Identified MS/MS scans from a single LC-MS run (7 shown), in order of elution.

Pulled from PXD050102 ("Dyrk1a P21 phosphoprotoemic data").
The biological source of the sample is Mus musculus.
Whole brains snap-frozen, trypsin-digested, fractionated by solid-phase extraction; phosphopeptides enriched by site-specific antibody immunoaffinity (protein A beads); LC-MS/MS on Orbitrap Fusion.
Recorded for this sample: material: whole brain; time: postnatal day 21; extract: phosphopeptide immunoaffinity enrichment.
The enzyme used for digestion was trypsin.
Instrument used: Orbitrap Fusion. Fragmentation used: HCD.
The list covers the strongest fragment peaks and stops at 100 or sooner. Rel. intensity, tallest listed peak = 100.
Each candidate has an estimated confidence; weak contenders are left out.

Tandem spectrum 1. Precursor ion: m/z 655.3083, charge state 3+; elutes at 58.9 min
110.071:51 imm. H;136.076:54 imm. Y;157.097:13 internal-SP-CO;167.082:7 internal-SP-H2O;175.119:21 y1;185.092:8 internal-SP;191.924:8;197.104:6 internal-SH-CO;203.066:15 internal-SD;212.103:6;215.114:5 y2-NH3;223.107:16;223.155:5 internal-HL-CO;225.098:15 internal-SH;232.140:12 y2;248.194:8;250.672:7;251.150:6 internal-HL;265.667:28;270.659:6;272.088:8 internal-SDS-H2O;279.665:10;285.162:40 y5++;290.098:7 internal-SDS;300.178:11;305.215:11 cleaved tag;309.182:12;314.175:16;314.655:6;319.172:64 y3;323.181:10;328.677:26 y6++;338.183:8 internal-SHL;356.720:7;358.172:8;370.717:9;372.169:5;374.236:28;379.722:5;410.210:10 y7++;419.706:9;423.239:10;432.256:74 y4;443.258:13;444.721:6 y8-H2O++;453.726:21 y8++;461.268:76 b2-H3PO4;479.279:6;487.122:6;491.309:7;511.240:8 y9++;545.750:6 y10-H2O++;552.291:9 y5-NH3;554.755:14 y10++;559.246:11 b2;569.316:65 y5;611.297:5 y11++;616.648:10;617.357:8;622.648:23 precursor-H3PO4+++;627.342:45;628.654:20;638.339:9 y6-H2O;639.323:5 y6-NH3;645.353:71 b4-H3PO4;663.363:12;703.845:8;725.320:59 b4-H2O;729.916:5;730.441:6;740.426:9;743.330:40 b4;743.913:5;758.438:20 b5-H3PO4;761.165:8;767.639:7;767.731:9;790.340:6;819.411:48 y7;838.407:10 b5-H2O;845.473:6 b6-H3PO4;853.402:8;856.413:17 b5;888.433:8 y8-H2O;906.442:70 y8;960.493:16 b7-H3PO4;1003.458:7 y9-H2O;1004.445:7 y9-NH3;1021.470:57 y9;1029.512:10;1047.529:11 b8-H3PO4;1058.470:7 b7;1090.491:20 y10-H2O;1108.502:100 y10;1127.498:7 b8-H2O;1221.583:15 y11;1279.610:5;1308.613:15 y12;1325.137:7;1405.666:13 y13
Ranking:
  [TMTpro]-S[Phospho]SPSLSDSYSHLSGR 90%
Formula: C73[13C]7H128N21[15N]2O32P
Precursor error: +1.1 ppm

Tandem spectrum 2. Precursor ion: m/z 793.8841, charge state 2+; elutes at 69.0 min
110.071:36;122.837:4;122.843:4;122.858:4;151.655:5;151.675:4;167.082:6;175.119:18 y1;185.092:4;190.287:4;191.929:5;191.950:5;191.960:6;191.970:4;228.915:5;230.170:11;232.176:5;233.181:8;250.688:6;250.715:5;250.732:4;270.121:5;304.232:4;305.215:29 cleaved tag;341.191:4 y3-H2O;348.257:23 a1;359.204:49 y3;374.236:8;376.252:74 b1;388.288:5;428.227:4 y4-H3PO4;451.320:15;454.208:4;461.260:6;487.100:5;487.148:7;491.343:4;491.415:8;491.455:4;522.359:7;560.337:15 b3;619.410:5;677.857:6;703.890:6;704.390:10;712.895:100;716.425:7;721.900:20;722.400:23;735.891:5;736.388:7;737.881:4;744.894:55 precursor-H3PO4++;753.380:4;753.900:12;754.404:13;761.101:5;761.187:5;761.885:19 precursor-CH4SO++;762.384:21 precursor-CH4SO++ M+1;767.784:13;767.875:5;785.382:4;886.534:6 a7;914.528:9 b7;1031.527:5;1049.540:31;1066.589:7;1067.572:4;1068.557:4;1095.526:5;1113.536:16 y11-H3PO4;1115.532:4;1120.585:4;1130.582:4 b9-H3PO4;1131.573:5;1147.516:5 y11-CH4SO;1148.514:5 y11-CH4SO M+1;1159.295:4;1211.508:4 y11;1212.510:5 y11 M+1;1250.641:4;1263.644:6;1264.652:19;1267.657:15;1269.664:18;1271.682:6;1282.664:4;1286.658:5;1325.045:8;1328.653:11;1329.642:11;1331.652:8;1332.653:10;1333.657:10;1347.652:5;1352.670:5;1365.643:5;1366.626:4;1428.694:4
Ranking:
  [TMTpro]-APSPSGLM[Oxidation]S[Phospho]PSR 98%
Formula: C57[13C]7H109N16[15N]2O24PS
Precursor error: +2.5 ppm
Source protein: Calmodulin-regulated spectrin-associated protein 3 (Camsap3, Q80VC9)
Organism: Mus musculus

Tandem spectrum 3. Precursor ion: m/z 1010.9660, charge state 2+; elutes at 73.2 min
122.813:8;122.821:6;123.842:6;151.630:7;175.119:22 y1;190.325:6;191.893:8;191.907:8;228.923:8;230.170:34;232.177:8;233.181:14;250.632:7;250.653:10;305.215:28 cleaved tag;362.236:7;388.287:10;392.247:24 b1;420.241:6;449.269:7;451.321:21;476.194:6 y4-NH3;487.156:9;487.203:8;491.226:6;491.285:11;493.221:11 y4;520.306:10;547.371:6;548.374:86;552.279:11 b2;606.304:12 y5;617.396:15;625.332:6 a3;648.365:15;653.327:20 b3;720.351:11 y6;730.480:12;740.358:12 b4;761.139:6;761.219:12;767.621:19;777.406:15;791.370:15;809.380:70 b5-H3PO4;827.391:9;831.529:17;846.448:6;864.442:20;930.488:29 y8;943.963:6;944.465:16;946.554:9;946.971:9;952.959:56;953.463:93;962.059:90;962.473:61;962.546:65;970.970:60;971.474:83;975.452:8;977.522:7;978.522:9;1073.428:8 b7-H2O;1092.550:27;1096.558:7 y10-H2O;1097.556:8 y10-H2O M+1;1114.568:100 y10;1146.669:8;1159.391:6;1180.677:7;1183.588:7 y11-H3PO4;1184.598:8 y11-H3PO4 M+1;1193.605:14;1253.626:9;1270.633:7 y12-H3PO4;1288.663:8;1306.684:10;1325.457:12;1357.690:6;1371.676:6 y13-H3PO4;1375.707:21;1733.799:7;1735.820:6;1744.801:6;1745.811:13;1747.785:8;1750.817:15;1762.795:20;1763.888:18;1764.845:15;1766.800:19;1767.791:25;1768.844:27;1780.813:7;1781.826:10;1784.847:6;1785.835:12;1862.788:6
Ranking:
  [TMTpro]-SC[Carbamidomethyl]TSS[Phospho]PSPLNLC[Carbamidomethyl]SAR 95%
Formula: C72[13C]7H135N22[15N]2O31PS2
Precursor error: +4.7 ppm
Source protein: Zinc finger E-box-binding homeobox 1 (Zeb1, Q64318)
Organism: Mus musculus

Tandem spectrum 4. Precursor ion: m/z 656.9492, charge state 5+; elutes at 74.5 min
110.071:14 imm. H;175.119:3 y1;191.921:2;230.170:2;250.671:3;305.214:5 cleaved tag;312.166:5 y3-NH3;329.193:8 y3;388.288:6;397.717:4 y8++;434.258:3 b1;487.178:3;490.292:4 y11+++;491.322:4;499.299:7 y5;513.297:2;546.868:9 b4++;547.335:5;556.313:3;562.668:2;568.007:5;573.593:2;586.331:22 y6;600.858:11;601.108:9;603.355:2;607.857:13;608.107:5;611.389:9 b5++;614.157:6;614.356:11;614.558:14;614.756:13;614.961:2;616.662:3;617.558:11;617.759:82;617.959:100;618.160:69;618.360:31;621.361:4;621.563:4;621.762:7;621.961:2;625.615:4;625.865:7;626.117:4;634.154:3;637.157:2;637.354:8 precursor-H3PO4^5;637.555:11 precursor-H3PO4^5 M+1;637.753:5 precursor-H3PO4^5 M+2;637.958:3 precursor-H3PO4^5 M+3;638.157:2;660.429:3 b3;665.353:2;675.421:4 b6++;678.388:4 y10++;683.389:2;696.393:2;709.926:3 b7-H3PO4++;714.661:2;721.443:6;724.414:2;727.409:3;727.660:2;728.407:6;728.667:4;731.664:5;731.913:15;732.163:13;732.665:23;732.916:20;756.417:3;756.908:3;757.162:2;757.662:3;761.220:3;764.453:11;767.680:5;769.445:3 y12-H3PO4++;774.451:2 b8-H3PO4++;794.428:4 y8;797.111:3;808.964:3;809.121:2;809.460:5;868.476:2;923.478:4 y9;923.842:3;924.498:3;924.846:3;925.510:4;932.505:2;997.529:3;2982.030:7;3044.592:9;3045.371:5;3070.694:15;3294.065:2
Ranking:
  [TMTpro]-EILK[TMTpro]EQS[Phospho]ES[Phospho]IK[TMTpro]EHASGLPGR 99%
Formula: C118[13C]21H235N31[15N]6O48P2
Precursor error: +0.3 ppm
Source protein: A-kinase anchor protein SPHKAP (Sphkap, Q6NSW3)
Organism: Mus musculus

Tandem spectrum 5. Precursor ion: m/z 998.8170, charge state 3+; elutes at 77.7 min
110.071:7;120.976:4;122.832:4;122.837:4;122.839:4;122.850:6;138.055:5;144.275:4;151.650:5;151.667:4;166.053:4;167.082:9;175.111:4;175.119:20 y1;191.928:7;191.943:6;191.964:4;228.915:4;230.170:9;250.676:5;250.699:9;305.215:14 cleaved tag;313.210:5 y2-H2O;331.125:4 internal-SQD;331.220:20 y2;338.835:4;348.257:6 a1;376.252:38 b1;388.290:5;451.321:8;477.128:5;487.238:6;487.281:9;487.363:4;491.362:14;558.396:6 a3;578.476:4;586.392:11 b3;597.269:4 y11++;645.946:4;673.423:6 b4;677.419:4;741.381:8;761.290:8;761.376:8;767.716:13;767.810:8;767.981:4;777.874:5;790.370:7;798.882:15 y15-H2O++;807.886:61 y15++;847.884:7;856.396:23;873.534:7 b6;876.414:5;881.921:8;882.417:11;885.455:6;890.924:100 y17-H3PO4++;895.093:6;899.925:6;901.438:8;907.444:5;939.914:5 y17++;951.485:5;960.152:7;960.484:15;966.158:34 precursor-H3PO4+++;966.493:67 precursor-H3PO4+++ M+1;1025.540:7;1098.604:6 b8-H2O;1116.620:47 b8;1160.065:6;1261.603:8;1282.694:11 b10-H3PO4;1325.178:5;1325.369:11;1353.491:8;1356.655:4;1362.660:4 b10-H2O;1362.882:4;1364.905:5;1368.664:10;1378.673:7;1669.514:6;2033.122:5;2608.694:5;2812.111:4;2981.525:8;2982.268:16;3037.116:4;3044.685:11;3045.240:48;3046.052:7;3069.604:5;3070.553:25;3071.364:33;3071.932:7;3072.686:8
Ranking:
  [TMTpro]-APISLSQDPS[Phospho]PPLNGSTTSC[Carbamidomethyl]GPDRR 85%
  none of these 15%
Formula: C115[13C]7H202N35[15N]2O46PS
Precursor error: +1.8 ppm
Source protein: Microtubule-associated protein 1A (Map1a, Q9QYR6)
Organism: Mus musculus

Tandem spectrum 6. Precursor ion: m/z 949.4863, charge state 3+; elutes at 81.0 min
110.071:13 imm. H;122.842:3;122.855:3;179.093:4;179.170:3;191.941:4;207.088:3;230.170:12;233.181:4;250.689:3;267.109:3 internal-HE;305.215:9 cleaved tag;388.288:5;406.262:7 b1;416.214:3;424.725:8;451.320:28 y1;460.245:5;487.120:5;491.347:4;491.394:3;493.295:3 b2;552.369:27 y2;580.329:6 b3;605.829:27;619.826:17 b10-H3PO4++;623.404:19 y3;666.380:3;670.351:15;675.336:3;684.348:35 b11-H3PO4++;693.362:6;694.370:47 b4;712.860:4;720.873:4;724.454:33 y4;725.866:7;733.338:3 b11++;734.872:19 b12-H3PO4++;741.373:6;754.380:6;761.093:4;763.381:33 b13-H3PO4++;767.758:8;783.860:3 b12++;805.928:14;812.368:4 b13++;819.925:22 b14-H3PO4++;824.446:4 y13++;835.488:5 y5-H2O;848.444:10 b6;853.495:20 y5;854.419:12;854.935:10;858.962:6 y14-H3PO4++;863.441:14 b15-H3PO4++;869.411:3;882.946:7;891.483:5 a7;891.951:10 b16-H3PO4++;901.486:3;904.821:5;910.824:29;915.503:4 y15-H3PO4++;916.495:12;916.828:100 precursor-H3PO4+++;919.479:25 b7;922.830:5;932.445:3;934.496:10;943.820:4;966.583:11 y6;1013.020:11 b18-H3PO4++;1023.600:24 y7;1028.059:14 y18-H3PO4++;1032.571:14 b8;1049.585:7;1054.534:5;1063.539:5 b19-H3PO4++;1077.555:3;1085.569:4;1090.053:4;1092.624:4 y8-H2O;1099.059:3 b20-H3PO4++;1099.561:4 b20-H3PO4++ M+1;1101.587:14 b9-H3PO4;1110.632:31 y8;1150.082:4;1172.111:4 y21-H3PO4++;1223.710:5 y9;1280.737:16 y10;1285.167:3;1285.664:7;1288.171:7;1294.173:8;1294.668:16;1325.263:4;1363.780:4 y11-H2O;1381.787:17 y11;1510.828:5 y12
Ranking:
  [TMTpro]-TSSNPGALS[Phospho]HETGLSGLETATK[TMTpro] 99%
Formula: C105[13C]14H199N28[15N]4O45P
Precursor error: +0.5 ppm
Source protein: Oxidation resistance protein 1 (Oxr1, Q4KMM3)
Organism: Mus musculus

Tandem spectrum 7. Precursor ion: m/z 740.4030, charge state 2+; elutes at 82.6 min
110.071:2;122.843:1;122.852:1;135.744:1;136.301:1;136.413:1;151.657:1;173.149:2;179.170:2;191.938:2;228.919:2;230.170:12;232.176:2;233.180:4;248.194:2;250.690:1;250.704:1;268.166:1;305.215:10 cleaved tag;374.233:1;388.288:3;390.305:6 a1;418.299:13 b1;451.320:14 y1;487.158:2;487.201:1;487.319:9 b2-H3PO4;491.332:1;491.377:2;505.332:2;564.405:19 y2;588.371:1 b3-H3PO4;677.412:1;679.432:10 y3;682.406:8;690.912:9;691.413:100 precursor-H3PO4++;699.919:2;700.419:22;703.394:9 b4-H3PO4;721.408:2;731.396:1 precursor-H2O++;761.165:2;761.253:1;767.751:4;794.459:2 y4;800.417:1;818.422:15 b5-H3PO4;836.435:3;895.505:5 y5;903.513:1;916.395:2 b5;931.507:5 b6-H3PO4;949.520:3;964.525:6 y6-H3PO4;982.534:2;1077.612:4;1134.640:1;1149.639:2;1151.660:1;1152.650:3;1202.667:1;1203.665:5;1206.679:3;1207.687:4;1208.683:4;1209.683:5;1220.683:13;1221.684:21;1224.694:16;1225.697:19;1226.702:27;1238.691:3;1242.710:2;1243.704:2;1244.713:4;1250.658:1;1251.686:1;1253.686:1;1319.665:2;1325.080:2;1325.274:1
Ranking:
  [TMTpro]-LS[Phospho]TDDLK[TMTpro] 85%
  [TMTpro]-LST[Phospho]DDLK[TMTpro] 15%
Formula: C49[13C]14H109N10[15N]4O23P
Precursor error: +2.4 ppm
Source protein: Sodium channel regulatory subunit beta-2 (Scn2b, Q56A07)
Organism: Mus musculus